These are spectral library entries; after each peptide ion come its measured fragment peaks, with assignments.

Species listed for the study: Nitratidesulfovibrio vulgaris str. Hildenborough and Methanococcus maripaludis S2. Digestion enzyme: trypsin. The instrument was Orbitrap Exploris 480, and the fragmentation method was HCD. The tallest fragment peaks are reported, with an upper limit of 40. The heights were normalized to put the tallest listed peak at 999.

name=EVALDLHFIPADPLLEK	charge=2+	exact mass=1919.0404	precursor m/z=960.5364
110.072   92 = imm H;
120.082   62 = imm F;
129.103   195 = y1-H2O;
147.113   106 = y1;
175.119   64;
201.124   79 = a2;
211.145   60 = internal-IP;
229.118   65 = b2;
258.146   110 = y2-H2O;
276.158   123 = y2;
284.126   84 = internal-PAD;
300.156   155 = b3;
389.242   155 = y3;
398.221   87 = internal-LHF;
453.275   73 = internal-PLLE;
528.269   114 = b5;
599.380   999 = y5;
640.364   69 = y11(2+);
641.352   84 = b6;
681.343   78;
709.875   82 = b13(2+);
750.419   114 = a7;
760.393   56;
778.415   261 = b7;
846.483   59 = y15(2+);
882.499   569 = y8;
897.492   70 = a8;
907.471   78 = b8-H2O;
925.483   372 = b8;
951.527   238 = p-H2O(2+);
995.585   242 = y9;
1020.555   129 = b9-H2O;
1038.568   548 = b9;
1142.653   277 = y10;
1239.688   134;
1279.710   201 = y11;
1288.715   97;
1303.670   103 = b12-H2O;
1321.686   384 = b12;
1531.804   64
$$$$
Probability: 99%

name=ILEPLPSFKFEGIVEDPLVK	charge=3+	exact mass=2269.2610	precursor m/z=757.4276
120.081   55 = imm F;
129.102   146 = y1-H2O;
147.113   100 = y1;
183.150   303 = internal-PL-CO;
199.181   892 = a2;
211.145   225 = internal-PL;
215.140   52 = internal-LE-CO;
227.176   777 = b2;
243.134   112 = internal-LE;
246.182   115 = y2;
310.214   54 = internal-PLV;
356.219   185 = b3;
456.319   809 = y4;
460.257   130 = internal-PSFK;
568.980   80;
571.347   116 = y5;
607.325   59 = internal-PSFKF;
625.312   55;
700.390   197 = y6;
730.379   50;
736.368   85 = internal-PSFKFE;
793.391   52;
799.457   305 = y7;
843.958   51 = y15-H2O(2+);
852.967   999 = y15(2+);
906.474   121;
909.512   100 = y16(2+);
958.035   583 = y17(2+);
969.564   211 = y9;
1013.552   212 = y18-H2O(2+);
1022.558   146 = y18(2+);
1079.104   58 = y19(2+);
1098.609   122 = y10;
1114.560   55;
1116.603   50;
1245.676   202 = y11;
1249.612   182;
1373.771   63 = y12;
1459.755   107;
1704.924   55 = y15
$$$$
Probability: 99%

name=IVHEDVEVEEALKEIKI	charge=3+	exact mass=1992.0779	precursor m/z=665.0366
102.055   402 = imm E;
110.071   272 = imm H;
129.102   999;
132.102   214 = y1;
185.165   323 = a2;
213.160   103 = b2;
221.129   290;
242.187   126 = y2-H2O;
260.197   301 = y2;
267.109   133 = internal-HE;
350.220   314 = b3;
371.231   126 = internal-LKE;
373.281   137 = y3;
484.315   109 = y4-H2O;
499.325   112 = internal-KEIK;
556.622   104;
594.315   728 = y15(3+);
610.247   179;
627.341   220 = y16(3+);
630.419   243 = y5;
693.357   262 = b6;
704.833   272;
709.317   199;
743.508   137 = y6;
761.379   154;
810.912   333 = b14(2+);
813.439   115 = y14-H2O(2+);
814.555   175;
822.407   758 = b7;
822.946   132;
834.434   122;
838.362   107;
867.457   104 = b15(2+);
890.974   381 = y15(2+);
921.470   289 = b8;
940.515   108 = y16(2+);
943.587   188 = y8;
1050.513   191 = b9;
1072.630   190 = y9;
1250.598   148 = b11
$$$$
Probability: 99%

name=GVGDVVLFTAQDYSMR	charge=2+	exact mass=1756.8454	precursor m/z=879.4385
110.072   99;
120.081   94 = imm F;
129.103   278 = a2;
136.076   90 = imm Y;
157.098   138 = b2;
175.120   124 = y1;
211.146   82;
272.126   164 = internal-VGD;
311.136   73 = b4-H2O;
329.147   383 = b4;
371.194   105 = internal-VGDV;
382.214   143;
383.194   110;
396.221   265;
400.221   231 = a5;
410.205   148 = b5-H2O;
428.216   364 = b5;
452.762   144;
496.281   73;
499.292   115 = a6;
509.299   131;
527.287   114 = b6;
541.299   106;
544.821   82;
556.256   218 = y4;
652.860   99;
654.375   87;
671.278   87 = y5;
688.376   107;
722.893   105;
758.405   110;
791.433   81;
799.343   154 = y6;
870.377   305 = y7;
919.487   72;
971.429   642 = y8;
990.514   113;
1118.497   999 = y9;
1231.584   938 = y10;
1330.653   516 = y11
$$$$
Probability: 99%